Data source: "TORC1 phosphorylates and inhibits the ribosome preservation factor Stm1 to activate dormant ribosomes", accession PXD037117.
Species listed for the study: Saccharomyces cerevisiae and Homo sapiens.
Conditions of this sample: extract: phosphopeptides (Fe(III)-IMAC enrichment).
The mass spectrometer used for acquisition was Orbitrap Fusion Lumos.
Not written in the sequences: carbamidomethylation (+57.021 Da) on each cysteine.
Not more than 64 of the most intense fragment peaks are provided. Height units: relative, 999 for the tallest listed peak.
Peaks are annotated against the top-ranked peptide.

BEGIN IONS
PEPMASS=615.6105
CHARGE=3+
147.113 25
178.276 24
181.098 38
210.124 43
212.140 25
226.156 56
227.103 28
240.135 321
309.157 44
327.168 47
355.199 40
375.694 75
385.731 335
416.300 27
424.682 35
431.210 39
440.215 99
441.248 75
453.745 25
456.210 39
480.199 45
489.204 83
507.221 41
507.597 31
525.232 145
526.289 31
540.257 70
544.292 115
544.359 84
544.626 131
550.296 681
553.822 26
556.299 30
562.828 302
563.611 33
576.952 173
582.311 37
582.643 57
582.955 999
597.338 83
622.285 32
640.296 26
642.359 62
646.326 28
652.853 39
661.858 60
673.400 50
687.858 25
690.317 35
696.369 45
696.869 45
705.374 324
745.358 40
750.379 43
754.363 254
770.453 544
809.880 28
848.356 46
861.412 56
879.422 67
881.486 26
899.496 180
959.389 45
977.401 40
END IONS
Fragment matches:
y1 +K	147.113
y3 +LR	416.300
y4 +Q	544.359
y5 +E	673.400
y6 +P	770.453
y6++	385.731
y7 +E	899.496
y9++ +PK	562.828
y10++ +S[Phospho]	646.326
y12++ +SE	754.363
y7-H2O	881.486
y7-H2O++	441.248
y9-H2O++	553.822
y10-H3PO4++	597.338
y11-H3PO4++	661.858
y12-H3PO4++	705.374
y12-H2O++	745.358
b2-H3PO4	240.135
b3-H3PO4	327.168
b4-H3PO4	456.210
b7-H3PO4	848.356
b7-H3PO4++	424.682
b8-H3PO4	977.401
b8-H3PO4++	489.204
parent-H3PO4+++	582.955
internal PK	226.156
internal EP	227.103
internal PKE	355.199
Peptide matches:
* [Acetyl]-S[Phospho]KSES[Phospho]PKEPEQLRK	0.90
* [Acetyl]-SKS[Phospho]ES[Phospho]PKEPEQLRK	0.05
The fragments leave the site open.
PTMs: acetylation on the N-terminus, phosphorylation on S1 and phosphorylation on S5
Formula: C71H123N21O32P2
Monoisotopic mass: 1843.8118 Da
Cleavages seen: 9 of 13
Measured neutral mass: 1843.810 Da